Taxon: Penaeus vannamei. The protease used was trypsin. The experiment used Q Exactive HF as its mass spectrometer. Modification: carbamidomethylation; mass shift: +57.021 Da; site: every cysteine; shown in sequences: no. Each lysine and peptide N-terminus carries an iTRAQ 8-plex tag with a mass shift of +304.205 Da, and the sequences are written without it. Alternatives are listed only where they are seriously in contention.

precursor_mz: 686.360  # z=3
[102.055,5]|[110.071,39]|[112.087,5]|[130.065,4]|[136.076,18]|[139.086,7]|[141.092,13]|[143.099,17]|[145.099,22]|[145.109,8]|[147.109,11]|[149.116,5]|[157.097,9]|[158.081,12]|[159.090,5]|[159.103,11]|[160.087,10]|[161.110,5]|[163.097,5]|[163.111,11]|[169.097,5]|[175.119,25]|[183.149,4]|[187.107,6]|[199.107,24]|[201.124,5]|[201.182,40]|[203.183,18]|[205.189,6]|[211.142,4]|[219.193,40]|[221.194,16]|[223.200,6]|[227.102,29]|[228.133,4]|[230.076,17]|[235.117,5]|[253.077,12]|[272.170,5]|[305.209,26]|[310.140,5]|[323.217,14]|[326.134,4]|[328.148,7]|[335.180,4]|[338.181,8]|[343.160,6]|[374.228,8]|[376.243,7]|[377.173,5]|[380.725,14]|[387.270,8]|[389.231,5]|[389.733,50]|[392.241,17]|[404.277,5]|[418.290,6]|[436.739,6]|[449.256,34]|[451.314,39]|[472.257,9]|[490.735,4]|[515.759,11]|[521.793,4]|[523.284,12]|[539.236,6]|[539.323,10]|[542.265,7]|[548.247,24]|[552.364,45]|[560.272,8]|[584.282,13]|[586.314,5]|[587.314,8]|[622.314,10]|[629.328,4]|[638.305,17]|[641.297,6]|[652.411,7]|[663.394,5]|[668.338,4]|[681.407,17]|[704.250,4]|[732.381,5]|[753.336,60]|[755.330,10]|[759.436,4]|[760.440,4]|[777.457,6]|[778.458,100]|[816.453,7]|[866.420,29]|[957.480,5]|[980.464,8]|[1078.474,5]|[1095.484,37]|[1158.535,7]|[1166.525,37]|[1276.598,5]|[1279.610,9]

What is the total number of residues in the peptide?
It has 13 residues.

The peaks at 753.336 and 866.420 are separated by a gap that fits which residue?
Gap 113.084: leucine or isoleucine (L/I), residue mass 113.084.

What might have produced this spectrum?
SMDDLNDALPETK (99%)

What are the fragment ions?
ion	m/z
y4	778.46
b4	753.34
y4(2+)	389.73
y2	552.36
y1	451.31
b7	1095.48
b8	1166.53
b5	866.42
intact tag	305.21
b1	392.24
y3	681.41
b3	638.31
y4-H2O(2+)	380.73
b2	523.28
b9	1279.61
b6	980.46
int. PET	328.15
int. DLN	343.16
E immonium	102.06
int. PET-H2O	310.14
y3-H2O	663.39
y4-H2O	760.44